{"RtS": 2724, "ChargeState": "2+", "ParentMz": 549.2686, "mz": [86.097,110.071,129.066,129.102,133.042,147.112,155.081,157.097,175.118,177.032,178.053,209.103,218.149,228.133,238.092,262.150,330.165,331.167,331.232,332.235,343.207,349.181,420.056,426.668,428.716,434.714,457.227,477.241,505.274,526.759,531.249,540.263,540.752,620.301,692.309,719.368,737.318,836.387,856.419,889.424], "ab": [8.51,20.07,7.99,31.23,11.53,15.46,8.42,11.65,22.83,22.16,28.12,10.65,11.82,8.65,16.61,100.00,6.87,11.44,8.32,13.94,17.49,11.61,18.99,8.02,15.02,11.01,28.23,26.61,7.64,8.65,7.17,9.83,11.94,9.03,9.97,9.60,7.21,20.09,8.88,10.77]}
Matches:
- (cam)-SPHVDKDSR [0.85]
Molecular formula: C44H72N16O17 | Calculated mass: 1096.5261 Da | Precursor mass error: -3.2 ppm | Explained intensity: 41% | Bond coverage: 7 of 8 | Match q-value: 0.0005 | Observed mass: 1096.523 Da | Stretches of unproven order: K6-D7
Fragment ions:
| m/z | ion |
|---|---|
| 175.118 | y1 |
| 262.150 | y2 |
| 505.274 | y4 |
| 620.301 | y5 |
| 719.368 | y6 |
| 856.419 | y7 |
| 428.716 | y7 2+ |
| 477.241 | y8 2+ |
| 836.387 | b7 |
| 540.263 | p-H2O 2+ |
| 540.752 | p-NH3 2+ |
| 110.071 | immonium H |

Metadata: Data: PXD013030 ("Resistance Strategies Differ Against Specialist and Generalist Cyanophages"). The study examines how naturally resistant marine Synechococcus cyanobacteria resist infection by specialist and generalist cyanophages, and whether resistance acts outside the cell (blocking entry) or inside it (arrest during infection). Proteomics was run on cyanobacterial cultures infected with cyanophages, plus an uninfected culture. Digestion enzyme: trypsin. Instrument and fragmentation method: Q Exactive, HCD.